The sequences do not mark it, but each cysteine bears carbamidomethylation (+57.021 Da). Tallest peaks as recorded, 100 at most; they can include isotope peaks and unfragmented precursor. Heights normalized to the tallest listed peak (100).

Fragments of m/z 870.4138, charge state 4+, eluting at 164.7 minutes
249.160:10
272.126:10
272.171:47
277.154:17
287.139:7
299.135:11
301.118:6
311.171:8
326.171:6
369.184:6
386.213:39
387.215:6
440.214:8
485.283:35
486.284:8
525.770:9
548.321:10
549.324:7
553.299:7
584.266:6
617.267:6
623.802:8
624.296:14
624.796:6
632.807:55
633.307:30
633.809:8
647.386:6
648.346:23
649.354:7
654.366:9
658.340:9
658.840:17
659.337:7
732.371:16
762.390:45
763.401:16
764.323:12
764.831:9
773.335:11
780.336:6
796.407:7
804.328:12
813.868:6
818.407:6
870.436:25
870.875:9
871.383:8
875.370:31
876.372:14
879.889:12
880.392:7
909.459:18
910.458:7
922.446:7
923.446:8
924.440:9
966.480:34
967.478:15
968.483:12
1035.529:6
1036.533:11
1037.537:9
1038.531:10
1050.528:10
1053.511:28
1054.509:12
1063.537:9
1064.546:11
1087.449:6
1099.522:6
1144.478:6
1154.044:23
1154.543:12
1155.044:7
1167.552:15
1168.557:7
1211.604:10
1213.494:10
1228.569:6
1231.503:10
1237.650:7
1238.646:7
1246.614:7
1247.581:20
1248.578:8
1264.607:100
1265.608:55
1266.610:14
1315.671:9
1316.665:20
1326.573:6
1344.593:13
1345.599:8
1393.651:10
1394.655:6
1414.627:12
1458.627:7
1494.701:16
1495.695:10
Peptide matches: {"AAEYMTHAPN(deam)GSINSVGGIITEPNSGFNYVNPR": "probable, 95%"}
Modifications: deamidation on N10; Theoretical neutral mass: 3477.6259 Da; Explained intensity: 68%; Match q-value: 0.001; Neutral mass: 3477.626 Da
Annotation: 1264.607: y11+ | 632.807: y11++ | 1265.608: y11+ M+1 | 272.171: y2+ | 762.390: y6+ | 386.213: y3+ | 485.283: y4+ | 966.480: y8+ | 875.370: b8+ | 633.307: y11++ M+1 | 1053.511: y9+ | 648.346: y5+ | 1247.581: y11-NH3+ | 909.459: y7+ | 1494.701: y13+ | 967.478: y8+ M+1 | 1167.552: y10+ | 876.372: b8+ M+1 | 1266.610: y11+ M+2 | 624.296: y11-NH3++ | 1344.593: b13+ | 1054.509: y9+ M+1 | 764.323: b15-H2O++ | 968.483: y8+ M+2 | 804.328: b7+ | 879.889: b18++ | 773.335: b15++ | 299.135: internal-PNS | 1393.651: y12+ | 1231.503: b12+ | 1213.494: b12-H2O+ | 272.126: b3+ | 1495.695: y13+ M+1 | 764.831: b15-H2O++ M+1 | 311.171: internal-VNP | 1248.578: y11-NH3+ M+1 | 623.802: y11-H2O++ | 633.809: y11++ M+2 | 1345.599: b13+ M+1 | 486.284: y4+ M+1 | 880.392: b18++ M+1 | 649.354: y5+ M+1 | 910.458: y7+ M+1 | 1458.627: b14+ | 1168.557: y10+ M+1 | 813.868: b16-H2O++ | 369.184: y3-NH3+ | 1394.655: y12+ M+1 | 1087.449: b10+ | 1144.478: b11+ | 617.267: internal-PNSGFN | 1326.573: b13-H2O+ | 387.215: y3+ M+1 | 624.796: y11-NH3++ M+1 | 584.266: internal-PN(deam)GSIN

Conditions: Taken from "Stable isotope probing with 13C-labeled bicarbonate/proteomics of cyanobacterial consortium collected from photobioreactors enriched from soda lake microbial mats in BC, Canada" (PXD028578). Organism: Phormidium sp. OSCR. Conditions of this sample: material: cell pellet; treatment: 13C-bicarbonate (2% 13C); setting: stirred photobioreactor, 16:8 h light:dark. Enzyme used for proteolysis: trypsin. The mass spectrometer used was Q Exactive, with HCD as the fragmentation method.